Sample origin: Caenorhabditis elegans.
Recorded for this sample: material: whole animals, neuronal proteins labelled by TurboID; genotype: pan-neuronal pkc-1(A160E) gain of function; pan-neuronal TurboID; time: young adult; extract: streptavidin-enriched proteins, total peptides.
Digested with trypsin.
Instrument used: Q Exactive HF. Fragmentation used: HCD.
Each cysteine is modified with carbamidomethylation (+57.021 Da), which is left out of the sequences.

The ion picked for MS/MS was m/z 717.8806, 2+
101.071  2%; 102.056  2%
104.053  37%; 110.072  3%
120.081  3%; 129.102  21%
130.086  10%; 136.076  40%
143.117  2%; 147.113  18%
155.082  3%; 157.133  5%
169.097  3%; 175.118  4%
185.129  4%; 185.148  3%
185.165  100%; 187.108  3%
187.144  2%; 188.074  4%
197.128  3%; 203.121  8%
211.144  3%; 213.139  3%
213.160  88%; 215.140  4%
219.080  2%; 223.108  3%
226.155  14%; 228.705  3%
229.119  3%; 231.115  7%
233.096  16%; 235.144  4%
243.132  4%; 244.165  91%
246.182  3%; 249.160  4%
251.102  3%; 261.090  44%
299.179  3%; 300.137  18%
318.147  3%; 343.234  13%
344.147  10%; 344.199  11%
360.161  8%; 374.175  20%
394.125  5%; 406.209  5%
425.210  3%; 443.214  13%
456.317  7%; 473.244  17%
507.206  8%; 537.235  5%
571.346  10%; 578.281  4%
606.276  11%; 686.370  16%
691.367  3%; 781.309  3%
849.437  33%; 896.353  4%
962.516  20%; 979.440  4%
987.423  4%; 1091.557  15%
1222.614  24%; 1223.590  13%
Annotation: 147.113 y1, 244.165 y2, 343.234 y3, 456.317 y4, 571.346 y5, 686.370 y6, 849.437 y7, 962.516 y8, 1091.557 y9, 1222.614 y10, 213.160 b2, 344.199 b3, 473.244 b4, 979.440 b8, 129.102 y1-H2O, 130.086 y1-NH3, 226.155 y2-H2O, 185.165 a2, 197.128 int. VP, 203.121 int. VM-CO, 215.140 int. EL-CO, 229.119 int. DI, 231.115 int. VM, 233.096 int. ME-CO, 243.132 int. EL, 261.090 int. ME, 344.147 int. N[Deamidated]DI, 360.161 int. VME, 374.175 int. MEL, 394.125 int. YN[Deamidated]D, 443.214 int. N[Deamidated]DIV, 507.206 int. LYN[Deamidated]D, 537.235 int. MELY, 102.056 immonium E, 104.053 immonium M, 136.076 immonium Y
First choice: IVMELYN[Deamidated]DIVPK, 99%
PTMs: deamidation on N7
Molecular formula: C66H107N13O20S
Monoisotopic mass: 1433.7476 Da
Explained intensity: 84%
Observed mass: 1433.747 Da
Order not shown by the fragments: I1-V2